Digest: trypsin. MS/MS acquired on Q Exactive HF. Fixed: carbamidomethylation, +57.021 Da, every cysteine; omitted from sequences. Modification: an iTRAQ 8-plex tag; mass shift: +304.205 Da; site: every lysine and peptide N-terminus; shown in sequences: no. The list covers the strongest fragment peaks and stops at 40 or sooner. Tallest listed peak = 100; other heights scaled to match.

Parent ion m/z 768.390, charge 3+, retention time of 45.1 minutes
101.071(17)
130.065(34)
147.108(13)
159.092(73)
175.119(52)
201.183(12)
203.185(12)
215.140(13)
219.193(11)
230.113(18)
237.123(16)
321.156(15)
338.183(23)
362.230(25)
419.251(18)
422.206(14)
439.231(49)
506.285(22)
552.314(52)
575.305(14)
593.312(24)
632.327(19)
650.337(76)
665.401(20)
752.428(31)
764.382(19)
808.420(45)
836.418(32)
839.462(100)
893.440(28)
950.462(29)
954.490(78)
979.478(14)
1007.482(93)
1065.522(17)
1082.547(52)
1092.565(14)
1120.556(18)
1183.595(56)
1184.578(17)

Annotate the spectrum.
| m/z | ion |
|---|---|
| 175.119 | y1 +R |
| 338.183 | y2 +Y |
| 439.231 | y3 +T |
| 552.314 | y4 +I |
| 665.401 | y5 +I |
| 752.428 | y6 +S |
| 839.462 | y7 +S |
| 954.490 | y8 +D |
| 1082.547 | y9 +Q |
| 1183.595 | y10 +T |
| 362.230 | b1 +G |
| 419.251 | b2 +G |
| 506.285 | b3 +S |
| 593.312 | b4 +S |
| 650.337 | b5 +G |
| 836.418 | b6 +W |
| 893.440 | b7 +G |
| 950.462 | b8 +G |
| 1007.482 | b9 +G |
| 1120.556 | b10 +L |
| 321.156 | y2-NH3 |
| 422.206 | y3-NH3 |
| 1065.522 | y9-NH3 |
| 575.305 | b4-H2O |
| 632.327 | b5-H2O |
| 808.420 | a6 |
| 1092.565 | a10 |
| 215.140 | internal-LT |
| 230.113 | internal-TQ |
| 101.071 | imm(Q) |
| 159.092 | imm(W) |

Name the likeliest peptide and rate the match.
GGSSGWGGGLTQDSSIITYR
Match confidence: 0.99
Not ruled out: none in contention